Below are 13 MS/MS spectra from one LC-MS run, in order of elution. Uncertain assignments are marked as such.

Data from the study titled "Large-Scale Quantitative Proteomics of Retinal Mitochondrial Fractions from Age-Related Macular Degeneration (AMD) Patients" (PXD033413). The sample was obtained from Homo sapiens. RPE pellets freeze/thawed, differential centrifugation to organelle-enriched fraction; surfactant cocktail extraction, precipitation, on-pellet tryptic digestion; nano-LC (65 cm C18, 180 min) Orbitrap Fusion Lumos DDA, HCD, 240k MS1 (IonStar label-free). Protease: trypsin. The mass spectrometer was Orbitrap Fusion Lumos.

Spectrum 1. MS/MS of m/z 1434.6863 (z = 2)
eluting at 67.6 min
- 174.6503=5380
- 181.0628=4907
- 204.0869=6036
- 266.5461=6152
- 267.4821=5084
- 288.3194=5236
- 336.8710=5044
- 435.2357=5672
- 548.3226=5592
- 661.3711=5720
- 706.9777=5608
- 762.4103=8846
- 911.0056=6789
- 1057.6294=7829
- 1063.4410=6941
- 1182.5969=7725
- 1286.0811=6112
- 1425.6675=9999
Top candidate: VPTHIVDYSEAEQTDEELREEIHK at M+1
Confidence: possible
Runners-up: nothing close
Labelled peaks: 435.2357 (b4) | 548.3226 (b5) | 762.4103 (b7) | 1182.5969 (y9) | 1425.6675 (p-NH3++)

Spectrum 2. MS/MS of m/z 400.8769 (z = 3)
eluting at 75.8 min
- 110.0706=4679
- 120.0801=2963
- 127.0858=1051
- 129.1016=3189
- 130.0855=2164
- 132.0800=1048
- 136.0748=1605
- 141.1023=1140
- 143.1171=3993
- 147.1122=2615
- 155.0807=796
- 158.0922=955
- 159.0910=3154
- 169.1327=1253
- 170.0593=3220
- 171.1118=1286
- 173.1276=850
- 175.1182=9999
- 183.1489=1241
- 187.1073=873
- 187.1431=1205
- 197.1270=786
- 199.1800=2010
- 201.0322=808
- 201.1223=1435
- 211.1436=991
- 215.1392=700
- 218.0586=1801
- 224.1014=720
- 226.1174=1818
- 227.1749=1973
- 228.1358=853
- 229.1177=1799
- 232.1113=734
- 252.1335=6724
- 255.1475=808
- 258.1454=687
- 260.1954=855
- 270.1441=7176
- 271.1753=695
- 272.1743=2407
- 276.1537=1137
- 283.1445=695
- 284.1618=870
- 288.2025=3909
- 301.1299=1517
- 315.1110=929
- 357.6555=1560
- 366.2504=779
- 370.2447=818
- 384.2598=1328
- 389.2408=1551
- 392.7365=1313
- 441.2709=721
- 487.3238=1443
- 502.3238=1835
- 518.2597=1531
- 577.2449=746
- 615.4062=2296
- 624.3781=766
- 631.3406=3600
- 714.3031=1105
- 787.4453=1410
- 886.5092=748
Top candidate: PGC[Carbamidomethyl]VYHVQLK
Confidence: confident
Runners-up: nothing close
Monoisotopic mass: 1199.6121 Da; Intensity explained: 23%; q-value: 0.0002
Labelled peaks: 110.0706 (Imm-H) | 127.0858 (a2) | 129.1016 (y1-H2O) | 130.0855 (y1-NH3) | 136.0748 (Imm-Y) | 147.1122 (y1) | 155.0807 (b2) | 260.1954 (y2) | 315.1110 (b3) | 357.6555 (b6++) | 370.2447 (y3-H2O) | 487.3238 (y4) | 577.2449 (b5) | 624.3781 (y5) | 714.3031 (b6) | 787.4453 (y6) | 886.5092 (y7)

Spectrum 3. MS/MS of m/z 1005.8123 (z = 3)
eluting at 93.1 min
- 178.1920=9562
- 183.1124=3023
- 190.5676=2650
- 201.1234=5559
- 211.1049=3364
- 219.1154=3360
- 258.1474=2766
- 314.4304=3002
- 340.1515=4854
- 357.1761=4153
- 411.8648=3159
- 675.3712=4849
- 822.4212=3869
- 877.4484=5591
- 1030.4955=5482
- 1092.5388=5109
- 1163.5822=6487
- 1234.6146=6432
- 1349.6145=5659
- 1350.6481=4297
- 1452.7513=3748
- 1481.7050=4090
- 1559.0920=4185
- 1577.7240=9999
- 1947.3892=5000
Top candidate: EVELNELEPEKQPMN[Deamidated]AASGAAMSLAGAEK
Confidence: likely
Runners-up: nothing close
Labelled peaks: 201.1234 (a2) | 211.1049 (b2-H2O) | 258.1474 (y2-H2O) | 340.1515 (b3-H2O) | 357.1761 (internal ELN) | 675.3712 (y7) | 877.4484 (y9) | 1030.4955 (y21++) | 1092.5388 (y12) | 1163.5822 (y13) | 1234.6146 (y14) | 1577.7240 (y17)

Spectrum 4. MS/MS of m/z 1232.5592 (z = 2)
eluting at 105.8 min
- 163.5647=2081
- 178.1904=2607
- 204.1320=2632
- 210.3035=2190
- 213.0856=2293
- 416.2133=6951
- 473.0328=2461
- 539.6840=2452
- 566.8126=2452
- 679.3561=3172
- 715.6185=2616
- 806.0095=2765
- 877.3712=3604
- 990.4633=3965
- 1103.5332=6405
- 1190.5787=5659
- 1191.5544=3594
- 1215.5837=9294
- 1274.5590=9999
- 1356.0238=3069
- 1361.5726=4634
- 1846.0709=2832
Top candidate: KC[Carbamidomethyl]EWLC[Carbamidomethyl]LLSPSGPVC[Carbamidomethyl]TC[Carbamidomethyl]PN[Deamidated]GK
Confidence: probable
Runners-up: nothing close
Monoisotopic mass: 2463.1055 Da; Intensity explained: 53%; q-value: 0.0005
Labelled peaks: 204.1320 (y2) | 213.0856 (internal PN[Deamidated]) | 416.2133 (y4) | 877.3712 (b6) | 990.4633 (b7) | 1103.5332 (b8) | 1190.5787 (b9) | 1274.5590 (y12) | 1361.5726 (y13)

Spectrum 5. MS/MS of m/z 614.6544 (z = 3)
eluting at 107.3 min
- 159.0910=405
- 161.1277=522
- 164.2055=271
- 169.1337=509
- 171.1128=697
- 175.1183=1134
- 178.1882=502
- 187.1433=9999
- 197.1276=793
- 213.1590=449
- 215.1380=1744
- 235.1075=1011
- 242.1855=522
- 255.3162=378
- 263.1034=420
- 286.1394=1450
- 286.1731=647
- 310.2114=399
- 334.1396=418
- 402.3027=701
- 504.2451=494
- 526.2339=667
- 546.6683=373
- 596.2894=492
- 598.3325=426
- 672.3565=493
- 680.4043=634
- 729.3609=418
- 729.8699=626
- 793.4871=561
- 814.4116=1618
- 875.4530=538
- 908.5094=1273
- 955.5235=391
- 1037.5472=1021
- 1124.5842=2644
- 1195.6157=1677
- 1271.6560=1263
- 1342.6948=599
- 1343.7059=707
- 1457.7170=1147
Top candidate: TIAVDFASEDIYDK[Methyl]IK
Confidence: possible
Runners-up: TIAVDFASEDIYDKIK[Methyl] (unlikely); TIAVDFASEDIYD[Methyl]KIK (unlikely)
Labelled peaks for the leading candidate: 171.1128 (internal AV) | 187.1433 (a2) | 197.1276 (b2-H2O) | 215.1380 (b2) | 235.1075 (internal DF-CO) | 242.1855 (y2-H2O) | 263.1034 (internal DF) | 286.1394 (internal AVD) | 286.1731 (b3) | 334.1396 (internal DFA) | 402.3027 (y3) | 680.4043 (y5) | 729.3609 (y12++) | 793.4871 (y6) | 814.4116 (y14++) | 908.5094 (y7) | 1037.5472 (y8) | 1124.5842 (y9) | 1195.6157 (y10) | 1342.6948 (y11) | 1343.7059 (y11 isotope) | 1457.7170 (y12)

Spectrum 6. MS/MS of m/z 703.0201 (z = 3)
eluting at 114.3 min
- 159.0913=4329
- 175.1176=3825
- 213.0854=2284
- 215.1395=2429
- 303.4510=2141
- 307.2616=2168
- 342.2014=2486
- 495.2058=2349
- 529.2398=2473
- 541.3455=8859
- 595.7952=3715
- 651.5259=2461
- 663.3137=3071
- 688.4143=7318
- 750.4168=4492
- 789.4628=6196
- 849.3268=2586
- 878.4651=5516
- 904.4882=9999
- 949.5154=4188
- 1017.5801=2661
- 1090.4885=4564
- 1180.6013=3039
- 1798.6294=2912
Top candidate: APDELHYTYLDTFGRPVI
Confidence: probable
Runners-up: nothing close
Monoisotopic mass: 2106.0422 Da; Intensity explained: 47%; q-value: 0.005
Labelled peaks: 213.0854 (internal PD) | 541.3455 (y5) | 663.3137 (b6) | 688.4143 (y6) | 789.4628 (y7) | 904.4882 (y8) | 1017.5801 (y9) | 1090.4885 (b9)

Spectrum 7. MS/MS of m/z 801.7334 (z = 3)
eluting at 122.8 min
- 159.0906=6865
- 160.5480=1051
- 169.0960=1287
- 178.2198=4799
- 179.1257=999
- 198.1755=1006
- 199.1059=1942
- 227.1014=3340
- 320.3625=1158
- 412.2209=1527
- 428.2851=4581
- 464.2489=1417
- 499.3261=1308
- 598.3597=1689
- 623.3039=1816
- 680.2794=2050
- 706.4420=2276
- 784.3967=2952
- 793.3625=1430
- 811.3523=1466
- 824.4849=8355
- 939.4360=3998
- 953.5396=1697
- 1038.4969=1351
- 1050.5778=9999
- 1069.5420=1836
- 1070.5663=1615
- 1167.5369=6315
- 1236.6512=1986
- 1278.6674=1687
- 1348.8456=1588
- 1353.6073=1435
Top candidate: RSS[Phospho]VSTIQVEWPEPDLAPAIK
Confidence: possible
Runners-up: RS[Phospho]SVSTIQVEWPEPDLAPAIK (unlikely); RSSVS[Phospho]TIQVEWPEPDLAPAIK (unlikely)
Labelled peaks for the leading candidate: 159.0906 (Imm-W) | 169.0960 (internal AP) | 199.1059 (internal PE-CO) | 227.1014 (internal PE) | 428.2851 (y4) | 499.3261 (y5) | 623.3039 (internal PEPDLA) | 680.2794 (b6-H2O) | 793.3625 (b7-H2O) | 824.4849 (y8) | 939.4360 (b8) | 953.5396 (y9) | 1038.4969 (b9) | 1050.5778 (y10) | 1167.5369 (b10) | 1236.6512 (y11) | 1353.6073 (b11)

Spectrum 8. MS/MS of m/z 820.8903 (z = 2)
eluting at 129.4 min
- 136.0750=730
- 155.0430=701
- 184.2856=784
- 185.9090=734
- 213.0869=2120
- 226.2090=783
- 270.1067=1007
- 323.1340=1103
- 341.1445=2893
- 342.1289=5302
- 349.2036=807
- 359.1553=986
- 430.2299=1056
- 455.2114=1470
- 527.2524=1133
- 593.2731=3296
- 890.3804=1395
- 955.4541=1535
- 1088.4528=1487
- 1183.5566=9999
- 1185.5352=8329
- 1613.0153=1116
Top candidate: EASAVPMAEFQWFK
Confidence: possible
Runners-up: nothing close
Labelled peaks: 270.1067 (b3-H2O) | 341.1445 (b4-H2O) | 359.1553 (b4) | 955.4541 (y7) | 1183.5566 (y9)

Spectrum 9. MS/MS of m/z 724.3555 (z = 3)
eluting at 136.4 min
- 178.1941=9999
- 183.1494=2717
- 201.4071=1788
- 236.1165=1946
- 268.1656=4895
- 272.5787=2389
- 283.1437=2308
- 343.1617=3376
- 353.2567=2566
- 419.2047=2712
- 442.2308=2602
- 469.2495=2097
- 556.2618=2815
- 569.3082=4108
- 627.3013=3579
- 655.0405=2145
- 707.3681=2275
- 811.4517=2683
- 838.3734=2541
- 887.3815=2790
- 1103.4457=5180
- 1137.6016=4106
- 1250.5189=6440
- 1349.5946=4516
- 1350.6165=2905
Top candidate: GPLLVQDVVFTDEMAHFD[Dehydrated]R
Confidence: possible
Runners-up: nothing close
Labelled peaks: 268.1656 (b3) | 343.1617 (internal VQD) | 419.2047 (y3) | 442.2308 (internal VQDV) | 556.2618 (y4) | 627.3013 (y5) | 887.3815 (y7) | 1103.4457 (y9) | 1250.5189 (y10) | 1349.5946 (y11)

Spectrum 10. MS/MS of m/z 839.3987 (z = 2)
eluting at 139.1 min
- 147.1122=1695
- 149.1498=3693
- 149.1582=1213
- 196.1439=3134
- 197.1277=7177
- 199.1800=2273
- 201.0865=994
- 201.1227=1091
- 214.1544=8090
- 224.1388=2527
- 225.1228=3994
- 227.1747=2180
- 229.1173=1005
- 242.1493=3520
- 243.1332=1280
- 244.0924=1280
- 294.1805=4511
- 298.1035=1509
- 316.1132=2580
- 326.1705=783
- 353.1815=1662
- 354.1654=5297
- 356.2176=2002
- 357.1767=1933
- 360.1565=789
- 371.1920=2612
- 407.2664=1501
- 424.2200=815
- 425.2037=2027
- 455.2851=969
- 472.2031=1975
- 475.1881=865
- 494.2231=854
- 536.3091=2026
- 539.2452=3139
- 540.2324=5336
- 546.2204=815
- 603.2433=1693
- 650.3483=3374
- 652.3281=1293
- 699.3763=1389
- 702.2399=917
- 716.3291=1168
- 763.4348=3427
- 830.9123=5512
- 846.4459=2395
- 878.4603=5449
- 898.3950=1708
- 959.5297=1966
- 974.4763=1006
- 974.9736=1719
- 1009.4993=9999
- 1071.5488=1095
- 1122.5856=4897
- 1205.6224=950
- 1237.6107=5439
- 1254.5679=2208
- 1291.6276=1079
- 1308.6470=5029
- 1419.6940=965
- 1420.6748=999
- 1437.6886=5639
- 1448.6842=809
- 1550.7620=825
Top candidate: QTEDNMLFYTIFR
Confidence: likely
Runners-up: nothing close
Labelled peaks: 536.3091 (y4) | 699.3763 (y5) | 702.2399 (b6-NH3) | 716.3291 (y11-NH3++) | 846.4459 (y6) | 959.5297 (y7) | 1448.6842 (y11)

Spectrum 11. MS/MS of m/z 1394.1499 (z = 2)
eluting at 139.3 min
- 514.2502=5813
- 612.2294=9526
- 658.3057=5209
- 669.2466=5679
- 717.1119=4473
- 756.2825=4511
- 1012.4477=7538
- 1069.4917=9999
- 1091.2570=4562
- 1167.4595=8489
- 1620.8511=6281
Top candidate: FLKPLIDTEFSSIEGPGAESGPIDST[Phospho]
Confidence: possible
Runners-up: FLKPLIDTEFSSIEGPGAESGPIDS[Phospho]T (unlikely)
Labelled peaks for the leading candidate: 514.2502 (y5-H3PO4) | 612.2294 (y5) | 658.3057 (y7-H3PO4) | 669.2466 (y6) | 756.2825 (y7) | 1167.4595 (y12) | 1620.8511 (b14)

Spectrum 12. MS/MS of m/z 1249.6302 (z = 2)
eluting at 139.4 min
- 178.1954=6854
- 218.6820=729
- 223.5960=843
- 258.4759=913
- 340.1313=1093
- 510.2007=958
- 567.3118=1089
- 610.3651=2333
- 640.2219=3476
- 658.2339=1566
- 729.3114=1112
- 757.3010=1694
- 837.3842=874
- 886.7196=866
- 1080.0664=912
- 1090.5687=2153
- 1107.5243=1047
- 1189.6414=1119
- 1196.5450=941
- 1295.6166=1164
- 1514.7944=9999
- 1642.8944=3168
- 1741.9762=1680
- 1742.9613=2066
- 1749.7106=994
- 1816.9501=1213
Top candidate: C[Pyro-carbamidomethyl]PVC[Carbamidomethyl]TGVVKPDIVFFGEPLPQR
Confidence: possible
Runners-up: nothing close
Labelled peaks: 340.1313 (b3) | 610.3651 (y5) | 640.2219 (b6-H2O) | 658.2339 (b6) | 729.3114 (a7) | 757.3010 (b7) | 1080.0664 (y19++) | 1090.5687 (y9) | 1189.6414 (y10) | 1196.5450 (b11) | 1514.7944 (y13) | 1642.8944 (y14) | 1741.9762 (y15)

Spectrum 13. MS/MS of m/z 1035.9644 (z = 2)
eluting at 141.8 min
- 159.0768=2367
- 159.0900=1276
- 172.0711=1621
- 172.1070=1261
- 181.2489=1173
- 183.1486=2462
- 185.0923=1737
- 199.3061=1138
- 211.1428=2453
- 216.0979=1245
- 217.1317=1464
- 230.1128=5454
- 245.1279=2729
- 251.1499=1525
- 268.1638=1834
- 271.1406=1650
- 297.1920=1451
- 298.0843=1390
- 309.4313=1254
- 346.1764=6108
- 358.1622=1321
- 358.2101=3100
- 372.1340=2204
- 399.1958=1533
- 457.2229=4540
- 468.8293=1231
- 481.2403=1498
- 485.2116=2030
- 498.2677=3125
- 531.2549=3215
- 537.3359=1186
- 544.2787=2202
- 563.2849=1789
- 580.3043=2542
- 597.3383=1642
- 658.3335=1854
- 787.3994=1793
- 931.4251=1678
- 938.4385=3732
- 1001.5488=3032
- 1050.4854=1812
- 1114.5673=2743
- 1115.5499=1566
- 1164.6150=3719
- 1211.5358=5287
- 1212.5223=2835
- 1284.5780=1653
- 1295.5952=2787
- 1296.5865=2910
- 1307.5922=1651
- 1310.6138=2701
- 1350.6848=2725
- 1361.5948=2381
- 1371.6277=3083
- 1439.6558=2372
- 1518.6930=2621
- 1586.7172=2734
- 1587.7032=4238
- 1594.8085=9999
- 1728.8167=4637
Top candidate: C[Carbamidomethyl]GPGLFEVGSEPFYHLFD
Confidence: probable
Runners-up: nothing close
Monoisotopic mass: 2069.9193 Da; Intensity explained: 21%; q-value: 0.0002
Labelled peaks: 372.1340 (b4) | 457.2229 (a5) | 485.2116 (b5) | 531.2549 (y4) | 938.4385 (y7) | 1211.5358 (y10) | 1212.5223 (b12-H2O) | 1310.6138 (y11) | 1439.6558 (y12) | 1586.7172 (y13)